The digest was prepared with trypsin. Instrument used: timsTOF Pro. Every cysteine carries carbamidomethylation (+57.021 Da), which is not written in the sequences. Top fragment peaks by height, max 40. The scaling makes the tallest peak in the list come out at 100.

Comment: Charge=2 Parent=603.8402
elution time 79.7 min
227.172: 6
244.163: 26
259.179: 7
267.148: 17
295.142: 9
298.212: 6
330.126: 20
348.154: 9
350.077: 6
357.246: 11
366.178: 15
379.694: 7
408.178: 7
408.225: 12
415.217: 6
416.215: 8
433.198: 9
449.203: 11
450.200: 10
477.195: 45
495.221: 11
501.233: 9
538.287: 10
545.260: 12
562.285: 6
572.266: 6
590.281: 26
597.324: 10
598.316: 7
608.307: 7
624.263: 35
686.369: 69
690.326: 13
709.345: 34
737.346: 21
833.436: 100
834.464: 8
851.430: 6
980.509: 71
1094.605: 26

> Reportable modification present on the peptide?
No, none to report.

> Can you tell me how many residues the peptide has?
10 residues.

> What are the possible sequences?
LLFFAEELPK
P(correct): 99%

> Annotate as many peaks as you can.
833.436 is y7, 980.509 is y8, 686.369 is y6, 477.195 is internal FAEE, 244.163 is y2, 330.126 is internal AEE, 267.148 is internal FF-CO, 366.178 is internal FFA, 408.225 is y7-H2O^2, 495.221 is internal FFAE, 357.246 is y3, 597.324 is y5-H2O, 538.287 is y9-H2O^2, 295.142 is internal FF, 348.154 is internal FAE, 598.316 is y5-NH3, 227.172 is b2

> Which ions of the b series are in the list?
b2.

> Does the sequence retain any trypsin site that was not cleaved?
Zero missed sites.

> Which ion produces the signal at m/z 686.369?
The peak at m/z 686.369 belongs to y6, i.e. the last 6 residues (AEELPK), charge 1+.